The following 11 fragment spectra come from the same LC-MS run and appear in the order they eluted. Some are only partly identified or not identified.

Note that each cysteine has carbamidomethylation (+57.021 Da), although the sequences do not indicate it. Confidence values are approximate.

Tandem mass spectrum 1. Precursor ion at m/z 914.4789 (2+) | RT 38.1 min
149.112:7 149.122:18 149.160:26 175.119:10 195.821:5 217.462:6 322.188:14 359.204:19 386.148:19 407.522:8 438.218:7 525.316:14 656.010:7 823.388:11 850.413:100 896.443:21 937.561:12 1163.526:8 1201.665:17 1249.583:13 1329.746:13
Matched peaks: 175.119: y1, 525.316: y5, 937.561: y9, 1201.665: y11, 1329.746: y12, 386.148: b3
Matches:
1. CPQLQYTGVQKPGPVR (prob. 0.90)
Molecular formula: C80H130N24O23S
Bonds covered: 6 of 15

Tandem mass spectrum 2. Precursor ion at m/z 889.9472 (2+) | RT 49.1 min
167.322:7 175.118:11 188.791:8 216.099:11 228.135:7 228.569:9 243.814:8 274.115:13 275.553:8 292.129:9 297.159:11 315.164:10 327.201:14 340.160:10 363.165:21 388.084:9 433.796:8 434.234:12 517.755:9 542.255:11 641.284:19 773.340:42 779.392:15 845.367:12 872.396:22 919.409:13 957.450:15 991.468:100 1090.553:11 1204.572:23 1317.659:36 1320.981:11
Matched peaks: 779.392: y7, 991.468: y9, 1090.553: y10, 1204.572: y11, 1317.659: y12, 292.129: b3, 363.165: b4, 274.115: b3-18, 216.099: internal SGA, 228.135: internal LN, 315.164: internal SGAV, 327.201: internal VLN
Matches:
1. FSGAVLNVPDTSDNSKK (prob. 0.90)
Molecular formula: C76H123N21O28
Bonds covered: 7 of 16

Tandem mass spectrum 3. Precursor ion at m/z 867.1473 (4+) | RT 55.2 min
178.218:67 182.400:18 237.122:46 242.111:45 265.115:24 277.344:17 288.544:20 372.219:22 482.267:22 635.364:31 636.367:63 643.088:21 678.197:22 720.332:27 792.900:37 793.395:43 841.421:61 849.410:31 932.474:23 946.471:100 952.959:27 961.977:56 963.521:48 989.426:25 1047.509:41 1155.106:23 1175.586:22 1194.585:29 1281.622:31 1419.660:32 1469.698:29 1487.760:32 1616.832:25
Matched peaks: 963.521: y8, 482.267: y8^2, 1175.586: y10, 1487.760: y13, 792.900: y14^2, 841.421: y15^2, 961.977: y18^2, 952.959: y18-18^2, 1047.509: y20-17^2, 1419.660: y27-17^2, 242.111: internal PGS, 793.395: y14^2+i
Matches:
1. YSSSVSEQDSGLDGMPGSPPPSQPDPEHLDKPK (prob. 0.60)
2. something else (prob. 0.40)
Likely also present: TYSTSFTPMYHAVTK (2+), giving 265.115: b2, 946.471: y8, 1194.585: y10, 1281.622: y11, 1469.698: y13

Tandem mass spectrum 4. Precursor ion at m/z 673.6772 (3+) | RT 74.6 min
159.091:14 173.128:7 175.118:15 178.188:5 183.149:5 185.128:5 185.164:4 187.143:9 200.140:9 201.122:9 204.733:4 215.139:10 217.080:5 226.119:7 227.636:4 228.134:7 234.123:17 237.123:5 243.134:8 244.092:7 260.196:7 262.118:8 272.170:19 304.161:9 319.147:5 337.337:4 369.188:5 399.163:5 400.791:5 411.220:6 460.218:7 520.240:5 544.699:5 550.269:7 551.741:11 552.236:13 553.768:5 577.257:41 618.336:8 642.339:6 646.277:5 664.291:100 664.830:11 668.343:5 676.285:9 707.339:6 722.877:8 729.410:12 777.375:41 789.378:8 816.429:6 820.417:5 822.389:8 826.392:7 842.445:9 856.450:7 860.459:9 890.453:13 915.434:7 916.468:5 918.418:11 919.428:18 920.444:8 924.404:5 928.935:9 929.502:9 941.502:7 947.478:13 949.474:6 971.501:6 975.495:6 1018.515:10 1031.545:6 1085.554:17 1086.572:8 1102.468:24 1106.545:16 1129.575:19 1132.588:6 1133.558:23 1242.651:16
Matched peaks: 175.118: y1, 304.161: y2, 520.240: y4, 577.257: y5, 664.291: y6, 777.375: y7, 890.453: y8, 947.478: y9, 200.140: b2, 642.339: b6, 971.501: b9, 1129.575: b11, 1242.651: b12, 646.277: y6-18
Matches:
1. AKEALELTDTGLLSGSEER (prob. 0.99)
Molecular formula: C84H143N23O34
Bonds covered: 11 of 18

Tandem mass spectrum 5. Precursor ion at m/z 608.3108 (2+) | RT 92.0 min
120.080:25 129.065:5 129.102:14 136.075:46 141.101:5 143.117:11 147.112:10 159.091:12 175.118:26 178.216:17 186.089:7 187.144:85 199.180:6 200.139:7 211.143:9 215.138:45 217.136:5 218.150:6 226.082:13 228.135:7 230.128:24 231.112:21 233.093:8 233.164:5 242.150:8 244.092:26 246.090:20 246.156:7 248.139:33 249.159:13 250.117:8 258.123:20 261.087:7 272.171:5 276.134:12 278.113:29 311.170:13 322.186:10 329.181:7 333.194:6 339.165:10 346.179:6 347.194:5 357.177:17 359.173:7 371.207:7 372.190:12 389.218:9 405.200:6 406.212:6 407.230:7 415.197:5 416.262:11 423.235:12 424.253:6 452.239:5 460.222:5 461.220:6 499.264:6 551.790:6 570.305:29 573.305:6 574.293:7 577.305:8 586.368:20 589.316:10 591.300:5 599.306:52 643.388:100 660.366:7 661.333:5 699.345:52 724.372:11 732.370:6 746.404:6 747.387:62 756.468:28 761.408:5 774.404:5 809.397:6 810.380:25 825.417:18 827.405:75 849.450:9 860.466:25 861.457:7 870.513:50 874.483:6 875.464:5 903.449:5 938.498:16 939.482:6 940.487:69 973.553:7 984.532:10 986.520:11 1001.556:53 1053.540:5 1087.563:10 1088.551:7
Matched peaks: 175.118: y1, 322.186: y2, 423.235: y3, 570.305: y4, 699.345: y5, 827.405: y6, 940.487: y7, 1087.563: y8, 276.134: b2, 389.218: b3, 406.212: y3-17, 809.397: y6-18, 810.380: y6-17, 405.200: y6-18^2, 258.123: b2-18, 371.207: b3-18, 372.190: b3-17, 499.264: b4-18, 248.139: a2, 599.306: parent-18^2, 120.080: imm. F
Matches:
1. QFIQEFTFR (prob. 0.99)
Molecular formula: C58H82N14O15
Bonds covered: 8 of 8
Likely also present: TLMNLGGLAVAR (2+), giving 215.138: b2, 246.156: y2, 346.179: b3, 416.262: y4, 460.222: b4, 573.305: b5, 586.368: y6, 643.388: y7, 756.468: y8, 870.513: y9, 1001.556: y10

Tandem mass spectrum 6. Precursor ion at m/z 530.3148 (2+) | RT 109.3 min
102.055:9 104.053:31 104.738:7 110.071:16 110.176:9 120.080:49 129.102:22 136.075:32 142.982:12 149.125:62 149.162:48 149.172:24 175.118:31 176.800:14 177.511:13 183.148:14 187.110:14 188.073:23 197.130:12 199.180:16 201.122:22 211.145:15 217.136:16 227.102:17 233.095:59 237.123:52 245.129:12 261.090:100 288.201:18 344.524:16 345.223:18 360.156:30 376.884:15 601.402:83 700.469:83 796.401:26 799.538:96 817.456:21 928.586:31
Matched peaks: 175.118: y1, 288.201: y2, 601.402: y5, 700.469: y6, 799.538: y7, 928.586: y8, 261.090: b2, 360.156: b3, 233.095: a2, 201.122: internal SI, 102.055: imm. E, 104.053: imm. M
Matches:
1. MEVVSILLR (prob. 0.99)
Molecular formula: C47H86N12O13S
Bonds covered: 6 of 8

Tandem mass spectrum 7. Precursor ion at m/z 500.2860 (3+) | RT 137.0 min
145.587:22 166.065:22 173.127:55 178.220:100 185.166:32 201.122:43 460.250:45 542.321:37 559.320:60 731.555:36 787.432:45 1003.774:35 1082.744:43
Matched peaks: 460.250: y4, 559.320: y5, 787.432: y7, 201.122: b2, 542.321: b5, 173.127: a2
Matches:
1. SLEVLVADLVNAQK (prob. 0.90)
Molecular formula: C66H115N17O22
Bonds covered: 5 of 13

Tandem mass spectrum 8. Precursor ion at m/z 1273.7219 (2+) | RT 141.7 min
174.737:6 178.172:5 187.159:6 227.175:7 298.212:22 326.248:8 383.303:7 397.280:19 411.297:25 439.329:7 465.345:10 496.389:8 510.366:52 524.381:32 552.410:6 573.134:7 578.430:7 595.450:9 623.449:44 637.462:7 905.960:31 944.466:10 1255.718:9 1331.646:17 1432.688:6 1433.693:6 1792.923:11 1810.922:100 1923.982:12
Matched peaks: 1331.646: y12, 1432.688: y13, 1810.922: y17, 905.960: y17^2, 1923.982: y18, 227.175: b2, 298.212: b3, 411.297: b4, 524.381: b5, 623.449: b6, 944.466: y8-17, 1792.923: y17-18, 383.303: a4, 496.389: a5, 595.450: a6, 397.280: internal ALLV, 439.329: internal LLVI, 1433.693: y13+i
Matches:
1. LLALLVIPPAITPGTDQLGMFTHK (prob. 0.90)
Molecular formula: C119H196N28O31S
Bonds covered: 8 of 23

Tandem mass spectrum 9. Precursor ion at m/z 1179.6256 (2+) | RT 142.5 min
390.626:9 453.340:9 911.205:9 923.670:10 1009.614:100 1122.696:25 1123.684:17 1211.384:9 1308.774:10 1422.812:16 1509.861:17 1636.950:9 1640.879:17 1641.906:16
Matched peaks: 1009.614: y9, 1122.696: y10, 1308.774: y11, 1422.812: y12, 1509.861: y13, 1640.879: y14
Matches:
1. LSSDTTLMSNWLPLNANVLLR (prob. 0.90)
Molecular formula: C104H172N28O32S
Bonds covered: 6 of 20

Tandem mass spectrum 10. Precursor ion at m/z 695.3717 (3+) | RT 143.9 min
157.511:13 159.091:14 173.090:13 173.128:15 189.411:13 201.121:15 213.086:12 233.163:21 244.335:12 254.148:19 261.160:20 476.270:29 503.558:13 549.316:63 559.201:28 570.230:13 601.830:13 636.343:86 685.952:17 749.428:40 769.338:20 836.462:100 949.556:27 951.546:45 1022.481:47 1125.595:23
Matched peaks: 549.316: y5, 636.343: y6, 749.428: y7, 836.462: y8, 949.556: y9, 559.201: b5, 769.338: b7, 1022.481: b10, 173.090: a2, 233.163: internal LF-28, 254.148: internal PGV, 261.160: internal LF
Matches:
1. AEDDQPLPGVLLSLSGGLFR (prob. 0.90)
Molecular formula: C93H150N24O30
Bonds covered: 8 of 19

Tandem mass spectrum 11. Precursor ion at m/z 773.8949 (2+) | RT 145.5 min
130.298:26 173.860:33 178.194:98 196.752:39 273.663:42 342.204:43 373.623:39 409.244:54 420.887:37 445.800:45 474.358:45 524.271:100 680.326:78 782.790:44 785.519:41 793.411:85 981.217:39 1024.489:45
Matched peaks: 680.326: y6, 793.411: y7, 409.244: b4, 524.271: b5, 342.204: internal IID
Matches:
1. (-17.03)-QAIIDMVLATEMTK (prob. 0.90)
Molecular formula: C67H115N15O22S2
Bonds covered: 4 of 13

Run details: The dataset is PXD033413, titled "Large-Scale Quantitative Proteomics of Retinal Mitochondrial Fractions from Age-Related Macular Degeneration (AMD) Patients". The specimen is from Homo sapiens. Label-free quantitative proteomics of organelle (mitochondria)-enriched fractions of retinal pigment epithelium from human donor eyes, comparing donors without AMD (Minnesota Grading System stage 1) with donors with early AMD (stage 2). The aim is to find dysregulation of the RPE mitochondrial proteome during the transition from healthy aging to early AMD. Protease used: trypsin. Spectra were acquired on Orbitrap Fusion Lumos.